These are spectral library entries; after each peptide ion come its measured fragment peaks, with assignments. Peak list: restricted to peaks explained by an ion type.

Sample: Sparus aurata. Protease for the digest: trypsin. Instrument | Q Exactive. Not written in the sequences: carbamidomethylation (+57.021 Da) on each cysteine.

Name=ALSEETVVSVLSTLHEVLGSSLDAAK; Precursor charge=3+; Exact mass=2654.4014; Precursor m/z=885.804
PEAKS
185.13 <93> <b2>
187.14 <43> <int. TL-CO>
189.09 <39> <int. ST>
197.13 <66> <int. TL-H2O>
199.07 <25> <int. SE-H2O>
201.12 <86> <y2-NH3>
215.14 <73> <int. TL>
217.08 <69> <int. SE>
218.15 <36> <y2>
229.12 <45> <int. EV>
244.16 <40> <a3>
254.15 <28> <b3-H2O>
272.16 <36> <b3>
289.19 <45> <y3>
316.15 <28> <int. SLD>
330.16 <29> <int. LSE>
346.12 <37> <int. SEE>
371.19 <40> <int. LDAA>
383.19 <45> <b4-H2O>
748.38 <42> <y8>
820.94 <45> <y16^2>
861.47 <50> <y9>
913.99 <91> <y18^2>
963.53 <98> <y19^2>
1013.06 <74> <y20^2>
1063.58 <24> <y21^2>
1089.57 <97> <y11>
1090.58 <100> <y11 M+1>
1527.80 <37> <y15>
1528.80 <38> <y15 M+1>
ID confidence: confident, 99%